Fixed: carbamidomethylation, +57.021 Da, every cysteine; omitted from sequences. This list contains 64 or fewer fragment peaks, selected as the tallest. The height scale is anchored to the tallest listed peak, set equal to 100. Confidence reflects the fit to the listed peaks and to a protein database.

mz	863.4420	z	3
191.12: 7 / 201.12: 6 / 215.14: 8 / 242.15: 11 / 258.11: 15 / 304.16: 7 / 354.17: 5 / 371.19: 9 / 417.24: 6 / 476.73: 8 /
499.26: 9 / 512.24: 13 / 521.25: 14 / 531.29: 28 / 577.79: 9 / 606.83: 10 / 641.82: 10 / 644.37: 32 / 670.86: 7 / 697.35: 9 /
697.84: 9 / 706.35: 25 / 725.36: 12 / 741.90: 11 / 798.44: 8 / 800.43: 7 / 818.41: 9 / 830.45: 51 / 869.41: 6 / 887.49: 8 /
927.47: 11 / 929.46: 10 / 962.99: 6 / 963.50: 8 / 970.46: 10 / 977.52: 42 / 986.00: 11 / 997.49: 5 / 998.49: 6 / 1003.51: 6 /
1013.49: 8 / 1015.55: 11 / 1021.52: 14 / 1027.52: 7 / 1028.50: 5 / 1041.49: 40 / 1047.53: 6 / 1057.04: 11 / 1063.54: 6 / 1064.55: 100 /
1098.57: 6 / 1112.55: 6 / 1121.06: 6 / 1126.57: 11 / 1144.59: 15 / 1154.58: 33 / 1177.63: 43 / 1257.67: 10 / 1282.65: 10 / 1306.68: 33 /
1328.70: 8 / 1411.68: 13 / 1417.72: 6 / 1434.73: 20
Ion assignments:
  304.16 y2
  417.24 y3
  531.29 y4
  644.37 y5
  830.45 y6
  977.52 y7
  1064.55 y8
  1177.63 y9
  1306.68 y10
  1434.73 y11
  499.26 b4
  725.36 b6
  869.41 b8
  970.46 b9
  1041.49 b10
  521.25 b10++
  1154.58 b11
  577.79 b11++
  1282.65 b12
  641.82 b12++
  1411.68 b13
  706.35 b13++
  1047.53 y8-NH3
  476.73 b9-H2O++
  512.24 b10-H2O++
  1013.49 a10
  201.12 int(IS)
  242.15 int(LQ)
  258.11 int(QE)
  371.19 int(LQE)
Likeliest peptide: LNRDPESGTALQEISFWLNLER (prob. 99%)
Molecular formula: C114H178N32O37 | Monoisotopic mass: 2587.3031 Da | Intensity explained: 69% | Cleavages seen: 15 of 21 | Residues whose order the peaks leave open: L1-D4, P5-E6, S7-G8, E21-R22

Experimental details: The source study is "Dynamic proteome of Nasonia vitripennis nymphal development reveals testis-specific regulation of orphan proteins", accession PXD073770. The biological material was derived from Nasonia vitripennis. The proteins had been digested by trypsin. Which instrument? Q Exactive HF.